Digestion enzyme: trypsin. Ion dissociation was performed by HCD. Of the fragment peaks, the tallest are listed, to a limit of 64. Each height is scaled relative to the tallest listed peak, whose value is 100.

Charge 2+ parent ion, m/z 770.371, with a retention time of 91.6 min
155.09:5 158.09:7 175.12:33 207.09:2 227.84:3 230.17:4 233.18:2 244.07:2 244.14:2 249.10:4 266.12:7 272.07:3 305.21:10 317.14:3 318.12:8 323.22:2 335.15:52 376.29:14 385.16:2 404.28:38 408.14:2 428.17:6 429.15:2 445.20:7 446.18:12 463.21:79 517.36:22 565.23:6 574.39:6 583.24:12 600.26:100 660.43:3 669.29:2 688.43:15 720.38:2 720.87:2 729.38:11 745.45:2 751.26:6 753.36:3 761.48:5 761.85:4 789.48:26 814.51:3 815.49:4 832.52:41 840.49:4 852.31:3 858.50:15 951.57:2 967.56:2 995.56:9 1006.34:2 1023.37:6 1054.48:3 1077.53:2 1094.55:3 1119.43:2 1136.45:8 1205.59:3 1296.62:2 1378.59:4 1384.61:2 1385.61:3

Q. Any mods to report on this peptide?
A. Yes, the peptide is modified: a TMTpro tag on the N-terminus, trioxidation on C6 and carbamidomethylation on C9.

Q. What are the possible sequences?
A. {"[+304.2071]-VLGNTC[+47.9847]HQC[+57.0215]R": "90%"}

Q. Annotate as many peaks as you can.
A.
175.12: y1
335.15: y2
463.21: y3
600.26: y4
751.26: y5
852.31: y6
1023.37: y8
1136.45: y9
404.28: b1
517.36: b2
574.39: b3
688.43: b4
789.48: b5
1077.53: b7
1205.59: b8
158.09: y1-NH3
317.14: y2-H2O
318.12: y2-NH3
445.20: y3-H2O
446.18: y3-NH3
583.24: y4-NH3
1006.34: y8-NH3
1119.43: y9-NH3
376.29: a1
660.43: a4
761.48: a5
761.85: precursor-NH3^2+
266.12: int. HQ
305.21: tag ion

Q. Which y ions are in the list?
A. y1, y2, y3, y4, y5, y6, y8 and y9.